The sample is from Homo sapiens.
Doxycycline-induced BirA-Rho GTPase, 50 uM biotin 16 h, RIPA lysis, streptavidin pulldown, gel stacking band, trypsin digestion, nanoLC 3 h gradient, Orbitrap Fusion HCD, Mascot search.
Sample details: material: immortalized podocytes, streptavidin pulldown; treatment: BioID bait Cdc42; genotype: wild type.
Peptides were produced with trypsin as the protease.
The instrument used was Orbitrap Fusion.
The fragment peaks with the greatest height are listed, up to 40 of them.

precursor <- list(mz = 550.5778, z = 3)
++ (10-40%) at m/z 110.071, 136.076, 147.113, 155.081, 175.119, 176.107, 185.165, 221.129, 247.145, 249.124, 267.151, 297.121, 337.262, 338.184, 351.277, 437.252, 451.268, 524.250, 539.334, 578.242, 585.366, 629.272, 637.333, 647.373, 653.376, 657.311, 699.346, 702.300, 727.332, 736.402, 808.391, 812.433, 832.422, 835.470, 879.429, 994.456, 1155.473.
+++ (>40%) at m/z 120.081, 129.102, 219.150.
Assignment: VFFTC[+58.0055]N[+0.9840]AC[+58.0055]GESVKK
Posterior probability: 99%
Next best: none
Modified residues: carboxymethylation on C5, deamidation on N6 and carboxymethylation on C8
Molecular formula: C71H108N16O25S2
Theoretical neutral mass: 1648.7113 Da
Mass error: +0.2 ppm
Bonds covered: 7 of 13
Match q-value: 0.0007
From protein: Cell growth-regulating nucleolar protein (LYAR, Q9NX58)
Location: 2-15
Neutral mass: 1648.712 Da
Residues whose order the peaks leave open: V1-F2, F3-T4, G9-K13
Assignments: immonium F (120.081); a2 (219.150); y1-H2O (129.102); y9 (994.456); y7 (808.391); b2 (247.145); y10 (1155.473); y1 (147.113); y10++ (578.242); y8 (879.429); y6 (647.373); y12++ (702.300)